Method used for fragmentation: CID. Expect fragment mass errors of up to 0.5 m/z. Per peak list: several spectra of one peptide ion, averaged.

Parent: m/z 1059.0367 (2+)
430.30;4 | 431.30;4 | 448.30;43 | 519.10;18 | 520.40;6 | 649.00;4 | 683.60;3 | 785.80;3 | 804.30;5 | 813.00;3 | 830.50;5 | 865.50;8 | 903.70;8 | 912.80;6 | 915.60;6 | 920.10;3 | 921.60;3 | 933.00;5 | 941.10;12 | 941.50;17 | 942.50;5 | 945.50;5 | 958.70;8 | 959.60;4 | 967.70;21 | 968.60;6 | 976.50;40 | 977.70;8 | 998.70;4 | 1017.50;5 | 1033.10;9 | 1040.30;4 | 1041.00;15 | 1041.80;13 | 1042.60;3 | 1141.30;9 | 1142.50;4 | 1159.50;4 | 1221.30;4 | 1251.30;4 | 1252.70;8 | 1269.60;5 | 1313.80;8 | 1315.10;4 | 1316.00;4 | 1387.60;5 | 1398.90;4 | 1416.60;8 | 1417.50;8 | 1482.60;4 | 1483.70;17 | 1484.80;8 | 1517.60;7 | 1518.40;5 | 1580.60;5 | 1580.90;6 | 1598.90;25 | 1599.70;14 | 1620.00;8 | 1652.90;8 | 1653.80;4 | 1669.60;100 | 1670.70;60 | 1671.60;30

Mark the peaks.
448.30 y4, 519.10 y5, 804.30 y8, 941.50 y9, 1040.30 y10, 1141.30 y11, 1269.60 y12, 1416.60 y13, 1517.60 y14, 976.50 b9, 1313.80 b12, 1483.70 b14, 1598.90 b15, 1669.60 b16, 830.50 b8-H2O, 1159.50 b11-NH3, 1580.90 b15-H2O, 1652.90 b16-NH3, 942.50 y9 isotope, 1142.50 y11 isotope, 1417.50 y13 isotope, 1484.80 b14 isotope, 1518.40 y14 isotope, 1653.80 b16-NH3 isotope, 1670.70 b16 isotope

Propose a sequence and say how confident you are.
LGLTNTTFQTVHGLDAPGQF
Confidence in the match: 99%
Competing matches: none

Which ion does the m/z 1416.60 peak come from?
The m/z 1416.60 peak is y13, meaning the last 13 residues (FQTVHGLDAPGQF), charge 1+.

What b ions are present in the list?
b9, b12, b14, b15 and b16.

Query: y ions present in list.
y4, y5, y8, y9, y10, y11, y12, y13 and y14.

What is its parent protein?
D-alanyl-D-alanine carboxypeptidase DacC (dacC, P08506), residues 162 to 181.